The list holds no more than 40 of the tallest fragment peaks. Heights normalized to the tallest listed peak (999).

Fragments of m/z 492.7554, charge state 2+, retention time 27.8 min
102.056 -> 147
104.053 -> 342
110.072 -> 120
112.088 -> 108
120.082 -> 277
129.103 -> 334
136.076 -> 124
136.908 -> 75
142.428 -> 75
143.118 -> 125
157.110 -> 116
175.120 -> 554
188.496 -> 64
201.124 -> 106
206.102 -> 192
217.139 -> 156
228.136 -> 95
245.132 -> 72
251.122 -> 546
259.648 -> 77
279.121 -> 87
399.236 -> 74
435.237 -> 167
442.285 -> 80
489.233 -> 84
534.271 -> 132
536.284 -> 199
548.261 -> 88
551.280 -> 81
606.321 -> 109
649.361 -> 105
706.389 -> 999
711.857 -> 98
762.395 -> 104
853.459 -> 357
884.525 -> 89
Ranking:
  MFGLTPYR [0.99]
Elemental formula: C46H69N11O11S
Precursor error: +6.5 ppm
Explained intensity: 61%
Backbone bonds with an ion: 6 of 7
Taxon: Acididesulfobacillus acetoxydans
Measured neutral mass: 983.496 Da
Residues the ladder does not order: P6-Y7
Fragment ions: Imm-M 104.053, Imm-R-17 112.088, Imm-F 120.082, Imm-Y 136.076, y1-18 157.110, y1 175.120, a2 251.122, b2 279.121, y3 435.237, y4 536.284, y5 649.361, y6 706.389, y7 853.459

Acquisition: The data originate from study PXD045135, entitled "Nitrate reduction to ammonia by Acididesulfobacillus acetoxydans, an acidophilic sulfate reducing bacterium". Sample origin: Acididesulfobacillus acetoxydans. The sample: strain: DSM 29876; material: cells; medium: anoxic basal medium with glycerol and yeast extract; time: mid-exponential phase; treatment: nitrate as electron acceptor (20 mM nitrate). Enzyme used for proteolysis: trypsin. Measured on Orbitrap Exploris 480 (HCD).